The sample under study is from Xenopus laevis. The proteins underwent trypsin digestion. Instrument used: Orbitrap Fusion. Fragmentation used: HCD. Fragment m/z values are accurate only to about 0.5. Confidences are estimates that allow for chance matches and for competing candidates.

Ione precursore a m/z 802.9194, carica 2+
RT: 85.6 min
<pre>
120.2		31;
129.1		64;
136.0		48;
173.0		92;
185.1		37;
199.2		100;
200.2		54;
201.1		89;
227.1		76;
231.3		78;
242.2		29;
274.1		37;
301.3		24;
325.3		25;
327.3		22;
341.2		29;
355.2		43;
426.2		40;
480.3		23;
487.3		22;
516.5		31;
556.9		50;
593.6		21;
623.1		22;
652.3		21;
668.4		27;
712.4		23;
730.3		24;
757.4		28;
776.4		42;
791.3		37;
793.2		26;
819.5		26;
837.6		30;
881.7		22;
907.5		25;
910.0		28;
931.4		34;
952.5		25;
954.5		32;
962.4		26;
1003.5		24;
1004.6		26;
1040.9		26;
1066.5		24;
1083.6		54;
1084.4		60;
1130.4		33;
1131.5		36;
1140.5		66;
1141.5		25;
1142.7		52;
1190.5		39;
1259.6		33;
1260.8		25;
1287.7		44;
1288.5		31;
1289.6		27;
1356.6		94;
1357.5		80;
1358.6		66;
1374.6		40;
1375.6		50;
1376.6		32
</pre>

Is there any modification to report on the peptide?
Modifications to report: none.

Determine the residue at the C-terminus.
The residue is valine (V).

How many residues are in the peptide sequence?
Peptide length = 14 residues.

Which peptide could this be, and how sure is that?
LIQAIDHYEGFSLV
Assignment confidence: 99%
Other candidates: none close

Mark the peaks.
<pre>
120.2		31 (imm. F);
129.1		64 (none);
136.0		48 (imm. Y);
173.0		92 (none);
185.1		37 (none);
199.2		100 (a2+);
200.2		54 (none);
201.1		89 (none);
227.1		76 (b2+);
231.3		78 (y2+);
242.2		29 (none);
274.1		37 (none);
301.3		24 (none);
325.3		25 (none);
327.3		22 (a3+);
341.2		29 (none);
355.2		43 (b3+);
426.2		40 (b4+);
480.3		23 (none);
487.3		22 (none);
516.5		31 (none);
556.9		50 (none);
593.6		21 (none);
623.1		22 (none);
652.3		21 (none);
668.4		27 (none);
712.4		23 (none);
730.3		24 (none);
757.4		28 (none);
776.4		42 (none);
791.3		37 (b7+);
793.2		26 (none);
819.5		26 (none);
837.6		30 (none);
881.7		22 (none);
907.5		25 (none);
910.0		28 (none);
931.4		34 (none);
952.5		25 (none);
954.5		32 (b8+);
962.4		26 (none);
1003.5		24 (none);
1004.6		26 (none);
1040.9		26 (none);
1066.5		24 (y9+);
1083.6		54 (b9+);
1084.4		60 (none);
1130.4		33 (none);
1131.5		36 (none);
1140.5		66 (b10+);
1141.5		25 (b10+ 13C);
1142.7		52 (none);
1190.5		39 (none);
1259.6		33 (none);
1260.8		25 (none);
1287.7		44 (b11+);
1288.5		31 (b11+ 13C);
1289.6		27 (none);
1356.6		94 (none);
1357.5		80 (none);
1358.6		66 (none);
1374.6		40 (b12+);
1375.6		50 (none);
1376.6		32 (none)
</pre>

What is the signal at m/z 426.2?
mz=426.2; ion=b4+; description=the first 4 residues (LIQA), charge 1+

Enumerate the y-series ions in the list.
y2 and y9.

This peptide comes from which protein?
Probable E3 ubiquitin-protein ligase HERC4 isoform X1 (herc4.S, A0A8J1LBM2), residues 1044 to 1057; the same sequence is also encoded elsewhere (other genes: 3).

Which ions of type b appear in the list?
b2, b3, b4, b7, b8, b9, b10, b11 and b12.